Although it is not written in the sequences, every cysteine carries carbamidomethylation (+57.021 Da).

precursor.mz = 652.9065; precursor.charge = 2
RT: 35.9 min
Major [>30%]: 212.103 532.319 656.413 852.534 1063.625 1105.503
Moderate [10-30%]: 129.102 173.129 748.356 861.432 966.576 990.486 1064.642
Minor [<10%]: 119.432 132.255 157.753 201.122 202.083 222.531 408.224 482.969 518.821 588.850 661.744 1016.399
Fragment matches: 212.103 int. PN | 408.224 int. PNPV | 532.319 y10++ | 656.413 y6+ | 852.534 y8+ | 966.576 y9+ | 1063.625 y10+
Possible sequences:
- KLPNPVPGLLTR (prob. 90%)
PTMs: none
Elemental formula: C60H105N17O15
Calculated mass: 1303.7976 Da
Explained intensity: 61%
Source protein: Hydroxymethylglutaryl-CoA lyase YngG (yngG2, A0A0D8FUS3)
Taxon: Ferrimicrobium acidiphilum
Measured neutral mass: 1303.798 Da
Order not fixed by the main ion series: K1-L2, P5-V6, P7-R12

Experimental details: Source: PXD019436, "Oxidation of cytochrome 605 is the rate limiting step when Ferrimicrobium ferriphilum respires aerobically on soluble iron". The biological material was derived from Ferrimicrobium acidiphilum DSM 19497. Digestion enzyme: trypsin. The spectra come from Orbitrap Fusion, and fragmentation was by HCD.